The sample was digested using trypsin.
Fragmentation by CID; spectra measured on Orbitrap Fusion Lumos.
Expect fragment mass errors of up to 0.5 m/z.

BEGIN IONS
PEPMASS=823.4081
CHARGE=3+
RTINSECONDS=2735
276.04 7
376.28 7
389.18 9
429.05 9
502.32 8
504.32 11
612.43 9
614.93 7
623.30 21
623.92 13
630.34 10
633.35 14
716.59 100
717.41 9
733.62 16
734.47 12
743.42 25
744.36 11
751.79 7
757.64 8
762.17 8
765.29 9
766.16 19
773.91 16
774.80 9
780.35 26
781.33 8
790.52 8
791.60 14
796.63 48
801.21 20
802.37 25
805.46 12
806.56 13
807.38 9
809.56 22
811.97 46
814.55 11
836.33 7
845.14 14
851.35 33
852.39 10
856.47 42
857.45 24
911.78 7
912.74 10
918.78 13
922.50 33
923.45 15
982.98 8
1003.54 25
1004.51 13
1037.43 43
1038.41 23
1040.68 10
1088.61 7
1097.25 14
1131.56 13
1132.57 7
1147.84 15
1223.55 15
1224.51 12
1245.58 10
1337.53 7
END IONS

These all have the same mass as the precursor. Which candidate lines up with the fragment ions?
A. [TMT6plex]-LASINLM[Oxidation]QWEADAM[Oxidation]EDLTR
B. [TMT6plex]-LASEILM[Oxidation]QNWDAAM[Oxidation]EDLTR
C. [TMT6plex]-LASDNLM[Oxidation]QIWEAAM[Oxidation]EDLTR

Answer: B
The matched b and y ions number 8 for A, 19 for B and 7 for C.

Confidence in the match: 99%
Labelled peaks:
| m/z | ion |
|---|---|
| 276.04 | y2 |
| 389.18 | y3 |
| 502.32 | b7(2+) |
| 504.32 | y4 |
| 612.43 | y10(2+) |
| 623.30 | b9(2+) |
| 630.34 | b4 |
| 633.35 | y5 |
| 716.59 | b10(2+) |
| 733.62 | y12(2+) |
| 743.42 | b5 |
| 744.36 | b5 iso1 |
| 773.91 | b11(2+) |
| 780.35 | y6 |
| 781.33 | y6 iso1 |
| 809.56 | b12(2+) |
| 845.14 | b13(2+) |
| 851.35 | y7 |
| 852.39 | y7 iso1 |
| 856.47 | b6 |
| 857.45 | b6 iso1 |
| 922.50 | y8 |
| 923.45 | y8 iso1 |
| 982.98 | b15(2+) |
| 1003.54 | b7 |
| 1004.51 | b7 iso1 |
| 1037.43 | y9 |
| 1038.41 | y9 iso1 |
| 1040.68 | b16(2+) |
| 1097.25 | b17(2+) |
| 1131.56 | b8 |
| 1132.57 | b8 iso1 |
| 1147.84 | b18(2+) |
| 1223.55 | y10 |
| 1224.51 | y10 iso1 |
| 1245.58 | b9 |
| 1337.53 | y11 |